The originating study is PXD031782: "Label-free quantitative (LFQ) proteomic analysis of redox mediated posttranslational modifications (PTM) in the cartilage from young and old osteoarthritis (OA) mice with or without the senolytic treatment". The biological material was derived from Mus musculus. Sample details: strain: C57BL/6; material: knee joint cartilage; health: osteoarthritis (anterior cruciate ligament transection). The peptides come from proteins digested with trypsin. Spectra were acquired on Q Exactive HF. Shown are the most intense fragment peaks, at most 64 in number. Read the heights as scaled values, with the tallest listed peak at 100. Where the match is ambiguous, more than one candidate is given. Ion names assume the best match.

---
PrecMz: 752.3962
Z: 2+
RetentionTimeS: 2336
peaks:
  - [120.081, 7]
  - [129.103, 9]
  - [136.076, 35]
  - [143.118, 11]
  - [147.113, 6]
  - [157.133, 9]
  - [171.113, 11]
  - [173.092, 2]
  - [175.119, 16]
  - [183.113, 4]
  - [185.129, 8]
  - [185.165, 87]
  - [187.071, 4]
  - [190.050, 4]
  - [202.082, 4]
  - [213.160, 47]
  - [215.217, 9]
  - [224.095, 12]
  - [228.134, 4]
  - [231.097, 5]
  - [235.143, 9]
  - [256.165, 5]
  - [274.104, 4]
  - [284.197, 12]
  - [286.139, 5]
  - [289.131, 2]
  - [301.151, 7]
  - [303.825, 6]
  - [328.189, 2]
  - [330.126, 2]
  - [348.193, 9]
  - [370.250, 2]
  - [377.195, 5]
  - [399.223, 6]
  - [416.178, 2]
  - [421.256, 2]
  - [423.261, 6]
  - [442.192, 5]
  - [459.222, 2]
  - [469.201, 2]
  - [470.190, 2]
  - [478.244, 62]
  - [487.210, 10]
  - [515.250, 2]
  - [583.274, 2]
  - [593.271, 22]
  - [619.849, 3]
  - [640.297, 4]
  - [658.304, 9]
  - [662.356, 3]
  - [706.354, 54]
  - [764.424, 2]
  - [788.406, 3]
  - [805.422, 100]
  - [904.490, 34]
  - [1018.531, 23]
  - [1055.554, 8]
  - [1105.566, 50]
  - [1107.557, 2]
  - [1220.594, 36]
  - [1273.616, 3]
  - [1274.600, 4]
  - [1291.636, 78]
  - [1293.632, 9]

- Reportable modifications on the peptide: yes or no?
  No.

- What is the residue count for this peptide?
  Length: 14 residues.

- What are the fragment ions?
  - 805.422: y7
- 185.165: a2
- 1291.636: y12
- 478.244: y4
- 706.354: y6
- 1105.566: y10
- 213.160: b2
- 1220.594: y11
- 904.490: y8
- 1018.531: y9
- 593.271: y5
- 175.119: y1
- 284.197: b3
- 171.113: int. VA
- 143.118: int. VA-CO
- 301.151: int. SNV
- 399.223: b4
- 377.195: y3
- 286.139: int. VAD
- 274.104: int. ADS
- 187.071: int. AD
- 202.082: int. SN
- 1274.600: y12-NH3
- 1273.616: y12-H2O
- 328.189: int. VLD
- 416.178: int. DSNV
- 289.131: y2-NH3
- 583.274: b6-NH3
- 173.092: int. TA

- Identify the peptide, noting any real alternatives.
  LVADSNVVLDTAMR [confident, 99%]

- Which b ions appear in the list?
  b2, b3 and b4.

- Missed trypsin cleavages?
  Missed cleavages: none.

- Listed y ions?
  y1, y3, y4, y5, y6, y7, y8, y9, y10, y11 and y12.

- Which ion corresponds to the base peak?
  Peak m/z 805.422 -> y7: the last 7 residues (VLDTAMR), charge 1+.